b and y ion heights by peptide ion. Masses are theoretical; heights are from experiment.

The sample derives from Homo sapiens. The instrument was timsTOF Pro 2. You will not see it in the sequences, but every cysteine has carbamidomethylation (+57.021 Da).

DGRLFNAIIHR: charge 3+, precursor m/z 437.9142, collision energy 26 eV
```
425.262 | 100 [y(3)]
538.346 | 70 [y(4)]
774.389 | 70 [b(7)]
442.241 | 56 [b(4)]
703.352 | 51 [b(6)]
269.677 | 43 [y(4)²⁺]
312.178 | 43 [y(2)]
329.157 | 25 [b(3)]
887.473 | 25 [b(8)]
589.309 | 16 [b(5)]
```

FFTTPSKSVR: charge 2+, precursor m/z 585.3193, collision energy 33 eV
```
673.399 | 100 [y(6)]
875.495 | 60 [y(8)]
774.447 | 19 [y(7)]
295.144 | 17 [b(2)]
396.192 | 15 [b(3)]
489.314 | 14 [y(4)]
576.346 | 13 [y(5)]
274.187 | 6 [y(2)]
1022.563 | 6 [y(9)]
361.219 | 5 [y(3)]
497.239 | 5 [b(4)]
594.292 | 2 [b(5)]
896.451 | 1 [b(8)]
995.520 | 1 [b(9)]
```

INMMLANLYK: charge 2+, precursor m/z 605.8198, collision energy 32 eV
```
1097.548 | 100 [y(9)]
721.424 | 98 [y(6)]
537.303 | 94 [y(4)]
788.379 | 79 [b(7)]
608.340 | 77 [y(5)]
983.505 | 56 [y(8)]
228.134 | 48 [b(2)]
423.260 | 46 [y(3)]
852.465 | 29 [y(7)]
310.176 | 21 [y(2)]
```